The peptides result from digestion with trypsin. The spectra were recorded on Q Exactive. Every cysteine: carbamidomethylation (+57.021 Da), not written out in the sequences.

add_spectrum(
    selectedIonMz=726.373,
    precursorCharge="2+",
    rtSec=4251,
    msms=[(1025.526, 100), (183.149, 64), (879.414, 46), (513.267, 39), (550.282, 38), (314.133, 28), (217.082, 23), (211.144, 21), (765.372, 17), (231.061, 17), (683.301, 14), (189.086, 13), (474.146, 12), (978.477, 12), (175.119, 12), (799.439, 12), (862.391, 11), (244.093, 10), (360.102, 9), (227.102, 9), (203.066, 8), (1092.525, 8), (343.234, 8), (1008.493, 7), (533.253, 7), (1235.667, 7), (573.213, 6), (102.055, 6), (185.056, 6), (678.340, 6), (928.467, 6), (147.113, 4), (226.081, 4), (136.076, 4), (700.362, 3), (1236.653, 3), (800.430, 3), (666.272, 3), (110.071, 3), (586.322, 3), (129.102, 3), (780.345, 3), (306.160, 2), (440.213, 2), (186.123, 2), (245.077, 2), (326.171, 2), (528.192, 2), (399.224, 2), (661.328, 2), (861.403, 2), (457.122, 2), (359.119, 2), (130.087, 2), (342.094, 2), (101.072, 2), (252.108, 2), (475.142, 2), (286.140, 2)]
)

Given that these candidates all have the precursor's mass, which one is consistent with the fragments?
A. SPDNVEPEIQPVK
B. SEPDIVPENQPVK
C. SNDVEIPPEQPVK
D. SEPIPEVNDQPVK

The answer is D.

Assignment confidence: near certain, 99%
Annotated peaks: 101.072 = immonium Q, 102.055 = immonium E, 129.102 = y(1)-H2O, 130.087 = y(1)-NH3, 147.113 = y(1), 189.086 = a(2), 217.082 = b(2), 286.140 = a(3), 314.133 = b(3), 326.171 = PEV internal, 343.234 = y(3), 440.213 = PEVN internal, 513.267 = y(9) 2+, 586.322 = y(5), 683.301 = PEVNDQ internal, 700.362 = y(6), 928.467 = y(8), 1008.493 = y(9)-NH3, 1025.526 = y(9), 1235.667 = y(11)